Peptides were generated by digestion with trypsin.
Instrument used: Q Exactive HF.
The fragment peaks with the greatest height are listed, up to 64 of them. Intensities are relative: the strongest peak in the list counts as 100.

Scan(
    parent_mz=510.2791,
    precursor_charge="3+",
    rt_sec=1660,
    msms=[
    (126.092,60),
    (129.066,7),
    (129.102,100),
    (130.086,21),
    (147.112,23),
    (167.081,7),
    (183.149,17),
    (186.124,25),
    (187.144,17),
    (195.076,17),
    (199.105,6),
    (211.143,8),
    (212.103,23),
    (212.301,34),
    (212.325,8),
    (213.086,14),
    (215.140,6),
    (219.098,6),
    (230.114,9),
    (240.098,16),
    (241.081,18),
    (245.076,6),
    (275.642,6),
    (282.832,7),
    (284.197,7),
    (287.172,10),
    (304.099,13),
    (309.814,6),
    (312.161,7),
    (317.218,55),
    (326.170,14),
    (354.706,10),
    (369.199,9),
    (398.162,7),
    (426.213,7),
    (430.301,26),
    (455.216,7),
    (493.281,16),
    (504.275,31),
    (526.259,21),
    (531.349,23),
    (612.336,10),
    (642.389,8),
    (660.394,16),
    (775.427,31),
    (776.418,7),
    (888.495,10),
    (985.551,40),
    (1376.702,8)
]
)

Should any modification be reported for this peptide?
Yes, list acetylation on K12.

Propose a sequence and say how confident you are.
{"QETGKPLDETLK(ac)K": "99%"}

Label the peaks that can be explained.
126.092 imm K(ac)-NH3
129.102 y_1-H2O
130.086 y_1-NH3
147.112 y_1
183.149 PL-CO internal
186.124 GK internal
187.144 TL-CO internal
211.143 PL internal
215.140 TL internal
230.114 a_2
240.098 b_2-H2O
241.081 b_2-NH3
245.076 DE internal
284.197 LK(ac) internal
287.172 TGK internal
312.161 b_6-H2O++
317.218 y_2
326.170 PLD internal
398.162 b_4-H2O
426.213 b_8-H2O++
430.301 y_3
455.216 PLDE internal
493.281 y_8++
504.275 precursor-H2O+++
526.259 b_5-H2O
531.349 y_4
660.394 y_5
888.495 y_7
985.551 y_8

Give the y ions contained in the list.
y1, y2, y3, y4, y5, y7 and y8.